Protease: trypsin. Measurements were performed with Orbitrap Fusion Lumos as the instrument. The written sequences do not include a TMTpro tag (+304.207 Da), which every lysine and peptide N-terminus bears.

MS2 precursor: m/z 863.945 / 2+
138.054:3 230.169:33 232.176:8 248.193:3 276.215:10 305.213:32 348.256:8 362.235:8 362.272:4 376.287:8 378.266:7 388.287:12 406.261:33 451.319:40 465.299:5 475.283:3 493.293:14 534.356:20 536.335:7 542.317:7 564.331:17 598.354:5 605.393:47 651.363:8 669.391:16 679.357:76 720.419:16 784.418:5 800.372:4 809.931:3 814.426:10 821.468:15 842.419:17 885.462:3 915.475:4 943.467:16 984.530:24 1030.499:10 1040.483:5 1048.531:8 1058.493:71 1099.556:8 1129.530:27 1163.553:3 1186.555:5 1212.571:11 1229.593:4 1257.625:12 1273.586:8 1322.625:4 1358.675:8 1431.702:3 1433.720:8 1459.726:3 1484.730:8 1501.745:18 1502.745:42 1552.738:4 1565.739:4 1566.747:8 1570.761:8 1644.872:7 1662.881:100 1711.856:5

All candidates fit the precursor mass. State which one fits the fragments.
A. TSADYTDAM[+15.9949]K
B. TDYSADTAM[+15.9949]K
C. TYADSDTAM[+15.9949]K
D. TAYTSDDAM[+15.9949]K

Option A. b and y ions with a match: 15 for A, 8 for B, 8 for C and 8 for D.

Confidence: near certain
Fragment assignments: b4 at 679.36 | b7 at 1058.49 | y3-CH4SO at 605.39 | y1 at 451.32 | b1 at 406.26 | whole tag at 305.21 | b8 at 1129.53 | y6-CH4SO at 984.53 | y2-CH4SO at 534.36 | b5 at 842.42 | b3 at 564.33 | y4-CH4SO at 720.42 | b6 at 943.47 | y3 at 669.39 | y5-CH4SO at 821.47 | b2 at 493.29 | y9-CH4SO at 1257.63 | b9-CH4SO at 1212.57 | a5 at 814.43 | a7 at 1030.50 | y7-CH4SO at 1099.56 | a4 at 651.36 | y6 at 1048.53 | a3 at 536.34 | a1 at 378.27 | y4 at 784.42 | b7-H2O at 1040.48 | a2 at 465.30 | y2 at 598.35 | a6 at 915.48 | y7 at 1163.55 | b2-H2O at 475.28 | y5 at 885.46